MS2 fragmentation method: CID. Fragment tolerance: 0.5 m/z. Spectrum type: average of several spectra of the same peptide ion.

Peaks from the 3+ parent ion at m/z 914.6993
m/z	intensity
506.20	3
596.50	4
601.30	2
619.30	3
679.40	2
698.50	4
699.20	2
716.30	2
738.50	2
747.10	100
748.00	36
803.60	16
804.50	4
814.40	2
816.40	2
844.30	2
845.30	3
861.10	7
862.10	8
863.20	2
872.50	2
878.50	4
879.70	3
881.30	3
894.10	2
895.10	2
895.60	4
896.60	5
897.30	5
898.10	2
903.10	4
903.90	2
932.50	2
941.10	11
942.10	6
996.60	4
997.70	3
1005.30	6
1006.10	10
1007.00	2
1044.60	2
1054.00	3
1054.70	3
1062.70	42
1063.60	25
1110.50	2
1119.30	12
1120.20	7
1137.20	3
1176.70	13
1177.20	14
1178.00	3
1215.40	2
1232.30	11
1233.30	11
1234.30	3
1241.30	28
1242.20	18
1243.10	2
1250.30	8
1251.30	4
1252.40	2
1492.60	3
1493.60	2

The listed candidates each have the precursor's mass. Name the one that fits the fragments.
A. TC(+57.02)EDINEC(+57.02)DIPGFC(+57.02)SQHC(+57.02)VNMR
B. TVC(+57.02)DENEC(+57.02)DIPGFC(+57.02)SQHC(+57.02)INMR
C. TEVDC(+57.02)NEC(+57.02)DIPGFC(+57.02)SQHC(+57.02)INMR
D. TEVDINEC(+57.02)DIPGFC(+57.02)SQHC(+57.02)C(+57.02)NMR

Answer: A (TC(+57.02)EDINEC(+57.02)DIPGFC(+57.02)SQHC(+57.02)VNMR). The b and y ions that match come to 19 for A, 0 for B, 0 for C and 2 for D.

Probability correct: 0.99
Ions assigned: {"y6": 816.40, "y11^2": 698.50, "y12": 1492.60, "y12^2": 747.10, "y13^2": 803.60, "y14^2": 861.10, "y15^2": 941.10, "y17^2": 1062.70, "y19^2": 1176.70, "y20^2": 1241.30, "b4": 506.20, "b5": 619.30, "b5-H2O": 601.30, "b7-NH3": 845.30, "b10-NH3": 1233.30, "y18^2 or b9-H2O": 1119.30, "y20-H2O^2 or b10-H2O": 1232.30, "b10-NH3 13C": 1234.30, "y12 13C": 1493.60}